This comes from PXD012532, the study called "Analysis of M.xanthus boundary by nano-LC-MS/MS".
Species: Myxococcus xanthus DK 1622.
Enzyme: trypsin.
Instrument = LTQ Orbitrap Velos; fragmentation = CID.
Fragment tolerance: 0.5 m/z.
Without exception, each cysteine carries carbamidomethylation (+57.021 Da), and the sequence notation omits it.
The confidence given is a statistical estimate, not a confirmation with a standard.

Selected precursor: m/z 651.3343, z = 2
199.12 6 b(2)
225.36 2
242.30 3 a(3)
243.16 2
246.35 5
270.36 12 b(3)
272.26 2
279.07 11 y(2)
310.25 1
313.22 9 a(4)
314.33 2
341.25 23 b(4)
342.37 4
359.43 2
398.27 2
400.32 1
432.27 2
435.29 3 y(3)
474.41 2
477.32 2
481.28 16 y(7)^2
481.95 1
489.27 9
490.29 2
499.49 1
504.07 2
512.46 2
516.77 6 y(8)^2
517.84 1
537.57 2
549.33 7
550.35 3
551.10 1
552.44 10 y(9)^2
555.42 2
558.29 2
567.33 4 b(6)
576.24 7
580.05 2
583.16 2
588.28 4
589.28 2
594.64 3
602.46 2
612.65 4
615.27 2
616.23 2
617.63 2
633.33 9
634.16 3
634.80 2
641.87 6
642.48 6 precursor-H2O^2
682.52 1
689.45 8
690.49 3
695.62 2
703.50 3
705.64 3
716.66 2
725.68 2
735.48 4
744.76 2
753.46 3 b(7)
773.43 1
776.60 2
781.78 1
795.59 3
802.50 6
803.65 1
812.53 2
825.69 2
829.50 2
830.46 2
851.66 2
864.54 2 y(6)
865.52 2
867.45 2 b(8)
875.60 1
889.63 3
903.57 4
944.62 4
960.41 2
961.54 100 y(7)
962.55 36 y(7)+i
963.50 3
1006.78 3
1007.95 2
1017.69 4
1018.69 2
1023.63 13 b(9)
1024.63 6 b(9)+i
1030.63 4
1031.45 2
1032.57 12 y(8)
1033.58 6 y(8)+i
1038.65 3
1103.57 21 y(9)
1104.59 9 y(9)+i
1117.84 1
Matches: {"VVAAPEWNRPY": "99%"}
Chemical formula: C61H88N16O16 | Backbone bonds with an ion: 8 of 10 | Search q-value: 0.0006 | Species: Myxococcus xanthus | Measured neutral mass: 1300.654 Da | Termini: one end was not made by the enzyme | Stretches of unproven order: P10-Y11